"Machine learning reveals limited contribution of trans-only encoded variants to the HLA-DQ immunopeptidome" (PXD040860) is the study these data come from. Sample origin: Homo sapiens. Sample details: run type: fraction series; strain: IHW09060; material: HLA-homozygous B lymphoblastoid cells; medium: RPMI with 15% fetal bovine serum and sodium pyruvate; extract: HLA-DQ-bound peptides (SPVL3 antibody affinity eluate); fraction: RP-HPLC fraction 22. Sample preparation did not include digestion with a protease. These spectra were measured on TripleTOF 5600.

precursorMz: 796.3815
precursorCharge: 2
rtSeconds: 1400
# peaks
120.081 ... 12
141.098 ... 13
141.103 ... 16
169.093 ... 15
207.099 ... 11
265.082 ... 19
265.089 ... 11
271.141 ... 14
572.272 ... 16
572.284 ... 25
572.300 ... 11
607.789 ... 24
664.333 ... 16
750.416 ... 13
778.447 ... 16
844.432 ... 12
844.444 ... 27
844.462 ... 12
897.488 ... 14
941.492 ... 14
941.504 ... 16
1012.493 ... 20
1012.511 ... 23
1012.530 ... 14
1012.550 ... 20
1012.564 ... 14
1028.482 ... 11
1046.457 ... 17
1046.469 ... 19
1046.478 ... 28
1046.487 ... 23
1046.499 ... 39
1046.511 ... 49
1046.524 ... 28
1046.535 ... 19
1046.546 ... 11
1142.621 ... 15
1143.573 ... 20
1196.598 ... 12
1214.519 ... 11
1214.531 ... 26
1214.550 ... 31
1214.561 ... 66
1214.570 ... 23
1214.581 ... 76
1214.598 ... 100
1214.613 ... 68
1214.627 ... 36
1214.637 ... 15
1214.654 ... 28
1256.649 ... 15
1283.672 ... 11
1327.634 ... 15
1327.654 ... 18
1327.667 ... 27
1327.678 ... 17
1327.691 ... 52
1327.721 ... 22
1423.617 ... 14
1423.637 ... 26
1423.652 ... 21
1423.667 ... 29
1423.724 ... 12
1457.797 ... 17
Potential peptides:
1) APPNRTIFDSDLMD | high
Formula: C68H106N18O24S
Calculated monoisotopic mass: 1590.7348 Da
Intensity explained: 19%
Backbone bonds with an ion: 6 of 13
Protein: Protein TMEPAI (PMEPA1, Q969W9)
Peak labels: 265.082 is y_2, 1423.652 is y_12, 169.093 is b_2, 750.416 is b_7, 897.488 is b_8, 1012.530 is b_9, 1214.581 is b_11, 607.789 is b_11²⁺, 1327.667 is b_12, 664.333 is b_12²⁺, 1196.598 is b_11-H2O, 141.103 is a_2, 120.081 is immonium F